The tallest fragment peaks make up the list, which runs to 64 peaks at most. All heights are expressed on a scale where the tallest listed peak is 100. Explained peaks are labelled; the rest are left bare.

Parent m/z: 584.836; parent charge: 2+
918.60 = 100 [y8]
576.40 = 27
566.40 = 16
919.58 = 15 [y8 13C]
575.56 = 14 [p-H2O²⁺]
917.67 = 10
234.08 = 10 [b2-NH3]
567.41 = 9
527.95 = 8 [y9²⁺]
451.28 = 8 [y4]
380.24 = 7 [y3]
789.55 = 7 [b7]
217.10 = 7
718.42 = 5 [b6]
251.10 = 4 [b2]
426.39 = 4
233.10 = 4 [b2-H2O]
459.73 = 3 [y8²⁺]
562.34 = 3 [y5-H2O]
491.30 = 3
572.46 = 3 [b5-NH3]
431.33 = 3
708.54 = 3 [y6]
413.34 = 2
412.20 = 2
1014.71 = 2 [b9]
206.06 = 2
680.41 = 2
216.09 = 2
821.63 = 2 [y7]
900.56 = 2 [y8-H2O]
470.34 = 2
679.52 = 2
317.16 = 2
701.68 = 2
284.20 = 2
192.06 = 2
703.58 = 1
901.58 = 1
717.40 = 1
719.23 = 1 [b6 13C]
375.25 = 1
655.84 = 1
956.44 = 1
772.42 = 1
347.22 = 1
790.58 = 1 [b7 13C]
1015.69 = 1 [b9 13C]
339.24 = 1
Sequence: NK(+8)PLQEAPQK(+8) - 99%
Modified residues: a heavy SILAC label on K2 and a heavy SILAC label on K10 | Source protein: Peptidase M16 family protein (NWMN_1188, A0A0H3K8A8) | Protein positions: 265-274 | Protein's organism: Staphylococcus aureus | Observed mass: 1167.657 Da | Order taken from the database: Q5-E6, P8-Q9

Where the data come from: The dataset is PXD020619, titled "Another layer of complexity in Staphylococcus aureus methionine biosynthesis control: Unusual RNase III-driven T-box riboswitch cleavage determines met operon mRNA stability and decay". Species of origin: Staphylococcus aureus subsp. aureus str. Newman. Sample details: strain: Newman; material: cells; medium: chemically defined medium without methionine; treatment: methionine addition after methionine deprivation; dose: 10 mM methionine. Proteins were subjected to digestion with trypsin. MS2 resolution: low (0.5 m/z tolerance).